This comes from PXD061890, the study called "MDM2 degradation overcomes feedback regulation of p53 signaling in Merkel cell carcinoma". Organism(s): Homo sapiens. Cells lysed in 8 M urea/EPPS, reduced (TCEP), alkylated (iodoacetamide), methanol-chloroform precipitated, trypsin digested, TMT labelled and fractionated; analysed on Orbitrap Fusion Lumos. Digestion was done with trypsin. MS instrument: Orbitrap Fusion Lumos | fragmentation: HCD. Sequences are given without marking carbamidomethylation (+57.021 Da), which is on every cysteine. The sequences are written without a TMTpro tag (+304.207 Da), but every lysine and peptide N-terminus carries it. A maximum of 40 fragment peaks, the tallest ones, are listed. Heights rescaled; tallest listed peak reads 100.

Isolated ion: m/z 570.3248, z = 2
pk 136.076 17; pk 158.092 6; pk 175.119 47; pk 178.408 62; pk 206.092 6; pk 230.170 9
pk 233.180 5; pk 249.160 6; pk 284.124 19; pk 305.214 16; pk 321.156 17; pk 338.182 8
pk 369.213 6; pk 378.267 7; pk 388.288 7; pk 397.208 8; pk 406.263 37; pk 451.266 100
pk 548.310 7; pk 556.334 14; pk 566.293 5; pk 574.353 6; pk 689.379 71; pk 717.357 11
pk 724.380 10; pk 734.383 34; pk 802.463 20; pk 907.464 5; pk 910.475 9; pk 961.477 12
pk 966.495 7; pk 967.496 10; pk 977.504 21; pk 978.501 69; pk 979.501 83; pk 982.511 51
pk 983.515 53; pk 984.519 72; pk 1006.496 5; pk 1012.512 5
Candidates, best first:
1. TPADIYR, probability 0.98
Formula: C45[13C]7H83N11[15N]2O15 | Precursor mass error: +3.8 ppm | Matched intensity: 45% | Bonds covered: 5 of 6 | Source protein: Unconventional prefoldin RPB5 interactor 1 (URI1, O94763) | Organism: Homo sapiens
Fragment ions: Y immonium = 136.076 | y1-NH3 = 158.092 | y1 = 175.119 | internal PAD = 284.124 | cleaved tag = 305.214 | y2-NH3 = 321.156 | y2 = 338.182 | a1 = 378.267 | internal PADI = 397.208 | b1 = 406.263 | y3 = 451.266 | y4 = 566.293 | b3 = 574.353 | b4 = 689.379 | y6-NH3 = 717.357 | y6 = 734.383 | b5 = 802.463